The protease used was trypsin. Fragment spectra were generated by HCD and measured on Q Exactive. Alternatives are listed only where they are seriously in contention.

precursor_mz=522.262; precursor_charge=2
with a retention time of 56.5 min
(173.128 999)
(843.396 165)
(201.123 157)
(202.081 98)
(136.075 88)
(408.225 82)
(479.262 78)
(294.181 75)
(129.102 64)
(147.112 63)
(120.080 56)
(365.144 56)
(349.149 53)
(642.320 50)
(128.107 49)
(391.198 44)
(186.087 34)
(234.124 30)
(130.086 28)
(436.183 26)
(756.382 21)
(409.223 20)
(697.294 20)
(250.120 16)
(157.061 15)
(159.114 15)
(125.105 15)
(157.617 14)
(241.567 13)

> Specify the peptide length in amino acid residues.
The peptide is 9 residues long.

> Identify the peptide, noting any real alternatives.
{"SLSNYANFK": 0.99}

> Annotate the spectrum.
147.112 = y1, 294.181 = y2, 408.225 = y3, 479.262 = y4, 642.320 = y5, 843.396 = y7, 201.123 = b2, 129.102 = y1-H2O, 130.086 = y1-NH3, 391.198 = y3-NH3, 173.128 = a2, 186.087 = int(AN), 202.081 = int(SN), 349.149 = int(NYA), 365.144 = int(SNY), 436.183 = int(SNYA), 120.080 = immonium F, 136.075 = immonium Y